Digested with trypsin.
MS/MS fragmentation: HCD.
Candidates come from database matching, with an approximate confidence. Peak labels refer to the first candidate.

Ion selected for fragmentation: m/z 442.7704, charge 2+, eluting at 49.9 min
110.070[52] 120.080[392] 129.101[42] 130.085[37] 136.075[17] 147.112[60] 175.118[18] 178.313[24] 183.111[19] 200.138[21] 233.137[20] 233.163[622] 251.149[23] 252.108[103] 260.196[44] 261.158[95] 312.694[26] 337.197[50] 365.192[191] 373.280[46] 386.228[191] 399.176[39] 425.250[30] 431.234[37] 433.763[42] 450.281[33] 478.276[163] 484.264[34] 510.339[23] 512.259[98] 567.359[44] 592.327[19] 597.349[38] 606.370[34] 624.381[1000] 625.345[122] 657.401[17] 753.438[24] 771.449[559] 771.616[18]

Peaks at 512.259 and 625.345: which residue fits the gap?
For a gap of 113.086, the match is leucine or isoleucine (L/I), with residue mass 113.084.

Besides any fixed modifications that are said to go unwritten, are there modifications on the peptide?
No, none.

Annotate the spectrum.
147.11 (y1 +K) | 260.20 (y2 +L) | 373.28 (y3 +L) | 510.34 (y4 +H) | 567.36 (y5 +G) | 624.38 (y6 +G) | 312.69 (y6^2) | 771.45 (y7 +F) | 386.23 (y7^2) | 261.16 (b2 +LF) | 512.26 (b5 +GGH) | 625.35 (b6 +L) | 129.10 (y1-18) | 130.09 (y1-17) | 233.16 (a2) | 484.26 (a5) | 597.35 (a6) | 433.76 (parent-18^2) | 251.15 (internal HL) | 252.11 (internal GGH) | 365.19 (internal GGHL) | 399.18 (internal FGGH) | 110.07 (Imm-H) | 120.08 (Imm-F)

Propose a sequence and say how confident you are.
1) LFGGHLLK (99%)

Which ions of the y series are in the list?
y1, y2, y3, y4, y5, y6 and y7.

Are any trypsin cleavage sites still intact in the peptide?
It has none.

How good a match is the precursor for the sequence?
A theoretical m/z of 442.7713 puts the error at -1.9 ppm.